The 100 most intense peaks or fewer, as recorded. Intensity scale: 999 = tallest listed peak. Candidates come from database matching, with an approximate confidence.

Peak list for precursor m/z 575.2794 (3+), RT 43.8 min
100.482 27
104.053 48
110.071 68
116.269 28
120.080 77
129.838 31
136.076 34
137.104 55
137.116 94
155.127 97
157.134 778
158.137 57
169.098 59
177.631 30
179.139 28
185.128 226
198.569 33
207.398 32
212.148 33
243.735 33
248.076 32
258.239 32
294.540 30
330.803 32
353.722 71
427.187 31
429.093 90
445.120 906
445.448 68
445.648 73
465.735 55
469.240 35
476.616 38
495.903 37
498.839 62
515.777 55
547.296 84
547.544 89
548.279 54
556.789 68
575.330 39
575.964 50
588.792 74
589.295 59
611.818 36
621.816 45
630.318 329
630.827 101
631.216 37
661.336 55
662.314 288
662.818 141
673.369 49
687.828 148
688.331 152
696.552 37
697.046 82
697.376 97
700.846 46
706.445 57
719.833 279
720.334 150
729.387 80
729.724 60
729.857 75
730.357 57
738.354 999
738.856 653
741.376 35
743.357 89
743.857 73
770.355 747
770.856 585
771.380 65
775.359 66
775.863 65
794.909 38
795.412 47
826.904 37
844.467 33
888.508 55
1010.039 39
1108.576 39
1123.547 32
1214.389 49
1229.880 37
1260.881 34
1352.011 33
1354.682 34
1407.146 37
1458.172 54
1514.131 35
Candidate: ALTDFM[+15.9949]VEFERRHG (confidence 0.90)
PTMs: oxidation on M6 | Theoretical neutral mass: 1722.8148 Da | Precursor mass error: +0.9 ppm | Intensity explained: 55% | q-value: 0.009 | Organism: Escherichia coli | Order taken from the database: M6-V7, E8-G14
Peak annotations: 104.053 is Imm-M | 110.071 is Imm-H | 120.080 is Imm-F | 157.134 is a2 | 158.137 is a2 isotope | 185.128 is b2 | 465.735 is y7^2+ | 548.279 is b5 | 556.789 is y9-CH4SO^2+ | 588.792 is y9^2+ | 589.295 is y9^2+ isotope | 630.318 is y10-CH4SO^2+ | 662.314 is y10^2+ | 662.818 is y10^2+ isotope | 719.833 is y11^2+ | 720.334 is y11^2+ isotope | 738.354 is y12-CH4SO^2+ | 738.856 is y12-CH4SO^2+ isotope | 770.355 is y12^2+ | 770.856 is y12^2+ isotope | 826.904 is y13^2+

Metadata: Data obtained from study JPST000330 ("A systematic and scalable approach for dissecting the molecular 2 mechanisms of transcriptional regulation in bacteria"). The biological source of the sample is Escherichia coli. The peptides come from proteins digested with trypsin. Acquisition details: instrument LTQ Orbitrap Elite, fragmentation HCD.